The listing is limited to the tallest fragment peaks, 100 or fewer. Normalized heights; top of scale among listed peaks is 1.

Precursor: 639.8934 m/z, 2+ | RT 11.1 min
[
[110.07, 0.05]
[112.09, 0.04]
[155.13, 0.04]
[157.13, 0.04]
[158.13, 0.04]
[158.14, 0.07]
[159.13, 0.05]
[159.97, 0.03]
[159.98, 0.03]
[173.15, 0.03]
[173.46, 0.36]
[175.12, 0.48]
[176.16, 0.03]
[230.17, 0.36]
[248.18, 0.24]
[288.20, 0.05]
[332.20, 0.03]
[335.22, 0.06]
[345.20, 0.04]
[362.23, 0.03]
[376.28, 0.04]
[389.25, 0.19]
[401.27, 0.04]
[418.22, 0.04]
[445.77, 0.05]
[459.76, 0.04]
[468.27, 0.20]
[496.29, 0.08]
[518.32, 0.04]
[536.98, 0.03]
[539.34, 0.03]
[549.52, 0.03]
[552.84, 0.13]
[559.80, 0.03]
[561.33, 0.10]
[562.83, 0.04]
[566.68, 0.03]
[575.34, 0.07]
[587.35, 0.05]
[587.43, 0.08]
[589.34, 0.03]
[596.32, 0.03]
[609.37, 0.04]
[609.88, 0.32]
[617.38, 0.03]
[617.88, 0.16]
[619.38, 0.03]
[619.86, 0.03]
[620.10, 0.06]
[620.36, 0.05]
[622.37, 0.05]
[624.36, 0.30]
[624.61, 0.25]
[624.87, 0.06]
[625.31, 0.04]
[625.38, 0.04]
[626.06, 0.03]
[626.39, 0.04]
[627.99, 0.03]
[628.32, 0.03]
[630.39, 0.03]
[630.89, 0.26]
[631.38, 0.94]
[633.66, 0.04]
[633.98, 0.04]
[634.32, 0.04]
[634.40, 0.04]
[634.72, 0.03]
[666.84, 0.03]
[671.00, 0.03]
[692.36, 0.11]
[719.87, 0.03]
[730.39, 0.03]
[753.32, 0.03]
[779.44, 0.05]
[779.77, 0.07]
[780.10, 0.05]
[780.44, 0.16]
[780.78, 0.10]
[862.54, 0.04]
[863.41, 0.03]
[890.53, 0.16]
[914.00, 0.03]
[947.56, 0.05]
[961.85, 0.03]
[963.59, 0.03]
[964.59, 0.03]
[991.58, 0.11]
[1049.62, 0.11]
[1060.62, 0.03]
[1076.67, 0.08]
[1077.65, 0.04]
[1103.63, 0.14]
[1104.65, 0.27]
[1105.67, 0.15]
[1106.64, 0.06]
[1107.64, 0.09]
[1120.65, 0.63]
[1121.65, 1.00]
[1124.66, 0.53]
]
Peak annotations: y1 (175.12), y2 (288.20), y3 (389.25), y6 (692.36), b1 (587.43), b4 (890.53), b4^2 (445.77), b5 (991.58), b5^2 (496.29), b6^2 (552.84), a4 (862.54), a5 (963.59), parent-H2O^2 (630.89), parent-NH3^2 (631.38), immonium R-NH3 (112.09), intact tag (230.17), a5+i (964.59)
Possible peptides:
1. [+229.1629]-K[+229.1629]SSETLR | 0.55
2. none of these | 0.45

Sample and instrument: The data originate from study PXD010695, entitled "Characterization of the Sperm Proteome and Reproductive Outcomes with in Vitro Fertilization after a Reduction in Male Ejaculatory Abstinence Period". Species: Homo sapiens. Experimental condition: material: sperm from semen; clinical group: normal. Enzyme: trypsin. Spectra were acquired by HCD fragmentation; the instrument was Orbitrap Fusion.